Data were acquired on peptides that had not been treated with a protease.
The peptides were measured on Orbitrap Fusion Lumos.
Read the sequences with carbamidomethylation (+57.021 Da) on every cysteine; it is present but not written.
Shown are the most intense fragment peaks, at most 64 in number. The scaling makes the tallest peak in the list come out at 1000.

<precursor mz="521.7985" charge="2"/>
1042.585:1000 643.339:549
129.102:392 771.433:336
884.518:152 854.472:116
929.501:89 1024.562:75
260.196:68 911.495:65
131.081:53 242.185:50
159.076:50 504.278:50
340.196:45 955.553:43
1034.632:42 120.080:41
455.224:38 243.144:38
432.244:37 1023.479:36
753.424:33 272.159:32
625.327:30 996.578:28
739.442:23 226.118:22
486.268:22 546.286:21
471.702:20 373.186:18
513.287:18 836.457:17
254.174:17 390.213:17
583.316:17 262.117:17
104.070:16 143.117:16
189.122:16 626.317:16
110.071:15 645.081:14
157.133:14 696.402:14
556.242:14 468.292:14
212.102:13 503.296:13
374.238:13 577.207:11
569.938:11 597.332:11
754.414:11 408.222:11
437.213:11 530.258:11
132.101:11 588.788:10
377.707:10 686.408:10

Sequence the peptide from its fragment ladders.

Neutral mass 1041.582 Da (precursor m/z 521.7985, 2+).

The y-ion series, read from the C-terminus, with a start of 19.018 (water plus a proton):
y1 132.101: +113.083 = L/I
y2 189.122: +57.021 = G
y4 432.244: +243.122 = maybe D + K, or R + S; order not shown
y5 546.286: +114.042 = N
y6 643.339: +97.053 = P
y7 771.433: +128.094 = K
y8 884.518: +113.085 = L/I
y9 955.553: +71.035 = A
From the final y ion to the whole peptide (MH+): 87.04 = S

For the b series, read from the N-terminus and start from a proton (1.007):
b2 159.076: +158.069 = maybe A + S, or G + T; order not shown
b3 272.159: +113.083 = L/I
b? 739.442: +467.283 = a gap (residues unknown)
b? 854.472: +115.030 = D
b? 911.495: +57.023 = G
The gap from the last b ion to the whole peptide (MH+, less water) is 113.08, which corresponds to L/I

From b 739.442, y 432.244 and the neutral mass: 128.09 = K

The peptide SAIKPNKDGL is the match, with a theoretical mass of 1041.582 Da. The mass differences alone cannot distinguish L from I.

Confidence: 99%
Peak labels: a2 131.081 | y1 132.101 | b2 159.076 | y2 189.122 | int PN 212.102 | int IK 242.185 | int NK 243.144 | b3 272.159 | int KPN 340.196 | y7-NH3 2+ 377.707 | y4 432.244 | int PNKD 455.224 | int KPNK 468.292 | precursor-NH3 2+ 513.287 | y5 546.286 | y6-H2O 625.327 | y6-NH3 626.317 | y6 643.339 | b7 739.442 | y7-H2O 753.424 | y7-NH3 754.414 | y7 771.433 | b8-H2O 836.457 | b8 854.472 | y8 884.518 | b9 911.495 | y9 955.553 | precursor 1042.585